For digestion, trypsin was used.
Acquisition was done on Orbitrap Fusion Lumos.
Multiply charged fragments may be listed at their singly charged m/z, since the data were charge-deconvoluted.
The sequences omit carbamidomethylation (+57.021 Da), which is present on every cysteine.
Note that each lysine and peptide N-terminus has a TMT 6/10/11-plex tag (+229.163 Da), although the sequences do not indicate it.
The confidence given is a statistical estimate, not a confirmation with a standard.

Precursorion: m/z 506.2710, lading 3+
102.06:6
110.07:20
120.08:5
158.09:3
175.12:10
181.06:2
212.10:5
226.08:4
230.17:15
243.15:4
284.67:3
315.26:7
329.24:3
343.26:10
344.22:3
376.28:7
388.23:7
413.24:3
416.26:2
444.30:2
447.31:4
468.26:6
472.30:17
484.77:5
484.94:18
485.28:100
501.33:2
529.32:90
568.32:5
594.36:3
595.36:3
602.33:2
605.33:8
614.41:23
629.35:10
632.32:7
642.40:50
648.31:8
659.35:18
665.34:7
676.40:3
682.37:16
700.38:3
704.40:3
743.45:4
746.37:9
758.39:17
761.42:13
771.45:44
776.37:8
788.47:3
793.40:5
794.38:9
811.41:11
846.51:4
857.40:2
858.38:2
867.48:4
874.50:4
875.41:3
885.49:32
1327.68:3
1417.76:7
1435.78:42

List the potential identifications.
IEGIQ(+0.98)NM(+15.99)PNVR - 99%

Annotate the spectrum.
102.06 Imm-E, 158.09 y1-NH3, 175.12 y1, 212.10 PN internal, 230.17 whole tag, 243.15 y4^2, 315.26 a1, 343.26 b1, 388.23 y3, 444.30 a2, 468.26 y4-NH3, 472.30 b2, 484.94 parent-CH4SO^3, 485.28 y4, 501.33 a3, 529.32 b3, 568.32 y5-CH4SO, 614.41 a4, 632.32 y5, 642.40 b4, 682.37 y6-CH4SO, 743.45 a5, 746.37 y6, 771.45 b5, 811.41 y7-CH4SO, 858.38 y7-NH3, 867.48 b6-H2O, 875.41 y7, 885.49 b6

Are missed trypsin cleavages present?
Zero.

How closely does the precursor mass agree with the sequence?
theoretical_mz=506.2712; error=-0.4 ppm.

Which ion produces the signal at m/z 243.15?
m/z 243.15 = y4^2; the last 4 residues (PNVR), charge 2+.

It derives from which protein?
Sarcosine dehydrogenase, mitochondrial (Sardh, Q99LB7), residues 302 to 312.